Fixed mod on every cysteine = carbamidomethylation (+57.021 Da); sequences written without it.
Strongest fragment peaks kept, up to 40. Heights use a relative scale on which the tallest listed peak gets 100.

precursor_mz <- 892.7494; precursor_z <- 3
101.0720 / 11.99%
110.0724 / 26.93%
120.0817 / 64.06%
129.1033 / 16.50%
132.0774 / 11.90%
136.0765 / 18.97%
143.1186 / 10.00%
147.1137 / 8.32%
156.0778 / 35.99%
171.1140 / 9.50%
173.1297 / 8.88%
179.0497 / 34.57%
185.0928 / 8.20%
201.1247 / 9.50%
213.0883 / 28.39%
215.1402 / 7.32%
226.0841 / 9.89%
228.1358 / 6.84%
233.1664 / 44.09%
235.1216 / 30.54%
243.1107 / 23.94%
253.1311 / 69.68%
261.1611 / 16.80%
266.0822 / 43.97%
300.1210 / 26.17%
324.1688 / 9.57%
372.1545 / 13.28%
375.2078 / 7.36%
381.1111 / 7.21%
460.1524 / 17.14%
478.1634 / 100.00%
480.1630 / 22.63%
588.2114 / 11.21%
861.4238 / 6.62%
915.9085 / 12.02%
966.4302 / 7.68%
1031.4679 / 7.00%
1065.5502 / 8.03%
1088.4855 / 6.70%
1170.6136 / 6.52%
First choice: FINQELTPDMFTHAFATQEMAPH - 90%
Mods: none
Calculated monoisotopic mass: 2675.2148 Da
Precursor error: +4.3 ppm
Intensity explained: 43%
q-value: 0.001
Species: Candida albicans
Precursor neutral mass: 2675.226 Da
Specificity: one end was not made by the enzyme
Residues whose order the peaks leave open: F1-I2, Q4-L6, P8-A14, F15-M20
Fragment annotation: 253.13 is y2, 120.08 is imm F, 233.17 is a2, 156.08 is y1, 235.12 is y2-H2O, 110.07 is imm H, 261.16 is b2, 372.15 is internal NQE, 915.91 is y16^2+, 101.07 is imm Q, 324.17 is y3, 966.43 is y17^2+, 375.21 is b3, 1031.47 is y9

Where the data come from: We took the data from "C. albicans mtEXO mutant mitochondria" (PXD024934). Source species: Candida albicans. Experimental condition: material: isolated mitochondria; extract: FASP trypsin digest. The proteins had been digested by trypsin. Measured on LTQ Orbitrap Elite (HCD).